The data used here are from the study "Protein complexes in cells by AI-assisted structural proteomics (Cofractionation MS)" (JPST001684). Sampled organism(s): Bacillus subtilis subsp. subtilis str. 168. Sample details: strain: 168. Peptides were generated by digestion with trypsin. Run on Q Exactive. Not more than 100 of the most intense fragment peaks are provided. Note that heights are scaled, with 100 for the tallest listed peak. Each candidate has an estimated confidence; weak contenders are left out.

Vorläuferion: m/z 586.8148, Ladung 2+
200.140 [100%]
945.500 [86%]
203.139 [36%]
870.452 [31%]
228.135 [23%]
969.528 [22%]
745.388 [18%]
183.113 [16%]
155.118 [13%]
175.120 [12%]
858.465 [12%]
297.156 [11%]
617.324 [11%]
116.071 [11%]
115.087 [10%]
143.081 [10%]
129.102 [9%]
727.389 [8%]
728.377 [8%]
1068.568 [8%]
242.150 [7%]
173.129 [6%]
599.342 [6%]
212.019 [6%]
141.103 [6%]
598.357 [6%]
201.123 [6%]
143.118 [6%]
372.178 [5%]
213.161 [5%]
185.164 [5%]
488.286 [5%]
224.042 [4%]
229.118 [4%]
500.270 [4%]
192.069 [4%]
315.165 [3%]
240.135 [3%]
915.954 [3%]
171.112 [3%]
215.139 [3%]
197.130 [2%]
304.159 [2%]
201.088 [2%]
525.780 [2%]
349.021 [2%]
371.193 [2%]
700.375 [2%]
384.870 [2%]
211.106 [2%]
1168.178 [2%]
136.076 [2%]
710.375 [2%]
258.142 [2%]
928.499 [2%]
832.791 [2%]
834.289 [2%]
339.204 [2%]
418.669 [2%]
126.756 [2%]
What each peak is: no assignments
Sequence: unidentified